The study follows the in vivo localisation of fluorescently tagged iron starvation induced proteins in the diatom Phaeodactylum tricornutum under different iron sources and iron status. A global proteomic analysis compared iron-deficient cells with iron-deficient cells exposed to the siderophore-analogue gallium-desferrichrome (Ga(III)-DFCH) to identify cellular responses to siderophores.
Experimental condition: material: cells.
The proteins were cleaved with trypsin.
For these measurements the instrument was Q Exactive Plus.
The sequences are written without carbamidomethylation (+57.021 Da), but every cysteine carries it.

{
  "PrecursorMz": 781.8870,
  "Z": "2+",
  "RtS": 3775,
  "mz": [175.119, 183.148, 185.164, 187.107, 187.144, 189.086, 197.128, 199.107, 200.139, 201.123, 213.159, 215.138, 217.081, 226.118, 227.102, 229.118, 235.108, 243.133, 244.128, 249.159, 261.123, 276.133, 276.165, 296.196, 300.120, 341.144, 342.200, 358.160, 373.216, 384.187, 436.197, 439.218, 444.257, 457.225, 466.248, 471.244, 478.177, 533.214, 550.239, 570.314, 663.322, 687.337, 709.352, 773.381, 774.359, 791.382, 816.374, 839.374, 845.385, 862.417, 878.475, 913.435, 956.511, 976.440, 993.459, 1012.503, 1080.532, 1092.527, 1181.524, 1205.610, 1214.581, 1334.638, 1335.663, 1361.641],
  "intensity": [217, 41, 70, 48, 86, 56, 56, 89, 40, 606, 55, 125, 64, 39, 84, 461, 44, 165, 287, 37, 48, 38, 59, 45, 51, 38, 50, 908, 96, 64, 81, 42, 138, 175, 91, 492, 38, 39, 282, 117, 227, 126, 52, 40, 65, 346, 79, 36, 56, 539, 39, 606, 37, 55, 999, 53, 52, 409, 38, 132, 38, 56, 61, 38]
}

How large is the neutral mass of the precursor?
1561.759 Da, which is the difference m/z − 1.00728 multiplied by 2.

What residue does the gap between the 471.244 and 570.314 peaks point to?
A difference of 99.070 is observed; it matches valine (V), residue mass 99.068.

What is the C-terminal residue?
Arginine, R.

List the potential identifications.
DIELVMAQINCTR
Estimated probability: 0.99

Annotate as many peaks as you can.
175.119 is y_1, 185.164 is internal LV-CO, 201.123 is a_2, 213.159 is internal LV, 229.118 is b_2, 243.133 is internal IE, 276.165 is y_2, 342.200 is internal ELV, 358.160 is b_3, 436.197 is y_3, 471.244 is b_4, 533.214 is y_4-NH3, 550.239 is y_4, 570.314 is b_5, 663.322 is y_5, 774.359 is y_6-NH3, 791.382 is y_6, 845.385 is y_7-NH3, 862.417 is y_7, 976.440 is y_8-NH3, 993.459 is y_8, 1092.527 is y_9, 1205.610 is y_10
Apparently also in the isolation window: LTCSFTFQFSDVPENEAPTR, 3+, precursor 782.70. Ions: 215.138 is b_2, 373.216 is y_3, 444.257 is y_4, 687.337 is y_6, 913.435 is y_8, 1012.503 is y_9